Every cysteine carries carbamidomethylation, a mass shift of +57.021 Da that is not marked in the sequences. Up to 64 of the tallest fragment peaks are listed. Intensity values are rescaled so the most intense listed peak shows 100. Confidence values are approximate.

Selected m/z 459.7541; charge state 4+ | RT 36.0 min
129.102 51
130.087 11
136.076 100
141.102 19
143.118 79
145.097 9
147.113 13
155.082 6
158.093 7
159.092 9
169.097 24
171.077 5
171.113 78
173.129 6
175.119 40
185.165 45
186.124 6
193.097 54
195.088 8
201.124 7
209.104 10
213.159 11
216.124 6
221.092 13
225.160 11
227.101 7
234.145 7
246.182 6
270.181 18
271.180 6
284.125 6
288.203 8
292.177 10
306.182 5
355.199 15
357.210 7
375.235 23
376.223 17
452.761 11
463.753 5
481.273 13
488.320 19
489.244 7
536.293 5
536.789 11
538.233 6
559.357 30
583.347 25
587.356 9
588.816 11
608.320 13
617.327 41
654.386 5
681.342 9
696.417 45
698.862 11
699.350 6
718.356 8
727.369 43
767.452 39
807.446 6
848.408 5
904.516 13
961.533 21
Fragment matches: [(175.119, "y1 +R"), (288.203, "y2 +L"), (375.235, "y3 +S"), (488.320, "y4 +L"), (559.357, "y5 +A"), (696.417, "y6 +H"), (767.452, "y7 +A"), (904.516, "y8 +H"), (452.761, "y8(2+)"), (961.533, "y9 +G"), (481.273, "y9(2+)"), (588.816, "y11(2+) +SQ"), (617.327, "y12(2+) +G"), (698.862, "y13(2+) +Y"), (727.369, "y14(2+) +G"), (171.113, "b2 +VA"), (270.181, "b3 +V"), (158.093, "y1-17"), (271.180, "y2-17"), (536.293, "y10-18(2+)"), (536.789, "y10-17(2+)"), (608.320, "y12-18(2+)"), (143.118, "a2"), (173.129, "int LS-28"), (185.165, "int VI-28"), (193.097, "int GY-28"), (195.088, "int GH"), (201.124, "int LS"), (209.104, "int HA"), (213.159, "int VI"), (221.092, "int GY"), (136.076, "immonium Y")]
Likeliest peptide: VAVIGYGSQGHAHALSLR
Confidence: 0.99
Mods: none; Chemical formula: C81H130N26O23; Precursor mass error: +3.8 ppm; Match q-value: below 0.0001; Protein match: Ketol-acid reductoisomerase (NADP(+)) (ilvC, A0ABY6IF96); Residues: 37-54; Taxon: Streptomyces peucetius; Order not shown by the fragments: V1-A2, S8-Q9

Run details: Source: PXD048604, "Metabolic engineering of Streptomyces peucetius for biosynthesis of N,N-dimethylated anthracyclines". Sample from Streptomyces peucetius subsp. caesius. The proteins had been digested by trypsin. Precursors were fragmented using HCD; instrument: Q Exactive HF.